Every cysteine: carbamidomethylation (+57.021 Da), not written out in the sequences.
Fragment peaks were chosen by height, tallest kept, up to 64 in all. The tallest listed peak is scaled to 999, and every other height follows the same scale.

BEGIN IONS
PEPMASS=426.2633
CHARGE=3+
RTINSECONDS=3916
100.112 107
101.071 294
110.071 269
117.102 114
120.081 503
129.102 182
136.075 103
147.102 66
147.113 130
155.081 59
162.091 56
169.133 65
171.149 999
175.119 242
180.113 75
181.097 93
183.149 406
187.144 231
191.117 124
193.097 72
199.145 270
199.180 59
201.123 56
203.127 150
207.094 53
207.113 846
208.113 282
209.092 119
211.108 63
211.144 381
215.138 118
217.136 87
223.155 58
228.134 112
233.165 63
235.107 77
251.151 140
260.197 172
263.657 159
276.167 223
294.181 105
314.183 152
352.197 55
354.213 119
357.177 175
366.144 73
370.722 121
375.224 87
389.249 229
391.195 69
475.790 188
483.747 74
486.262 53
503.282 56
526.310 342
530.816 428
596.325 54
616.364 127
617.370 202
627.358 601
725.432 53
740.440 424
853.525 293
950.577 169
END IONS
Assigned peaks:
ion	m/z
y1 +R	175.119
y2 +T	276.167
y3 +I	389.249
y4 +H	526.310
y4^2	263.657
y5 +T	627.358
y5^2	314.183
y6 +L	740.440
y6^2	370.722
y7 +L	853.525
y8 +P	950.577
y8^2	475.790
b2 +VV	199.145
y9-H2O^2	530.816
a2	171.149
PL-CO internal	183.149
LT-CO internal	187.144
PL internal	211.144
LT internal	215.138
HI-CO internal	223.155
VQ internal	228.134
HI internal	251.151
LTH internal	352.197
Q immonium	101.071
H immonium	110.071
Putative peptide: VVQPLLTHITR (99%)
Organism: Chlamydomonas reinhardtii

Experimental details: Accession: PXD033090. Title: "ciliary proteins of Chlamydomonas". organism=Chlamydomonas reinhardtii. The study asks how different transition zone proteins control the protein composition of cilia in Chlamydomonas reinhardtii. Cilia were isolated from wild type and three transition zone mutants (tctn1, cep290, nphp4) and profiled by label-free proteomics. Sample details: strain: 21gr (CC-1690, mt+); genotype: wild type; material: cilia. Protein cleavage by trypsin. Fragmentation: HCD; instrument: Q Exactive HF.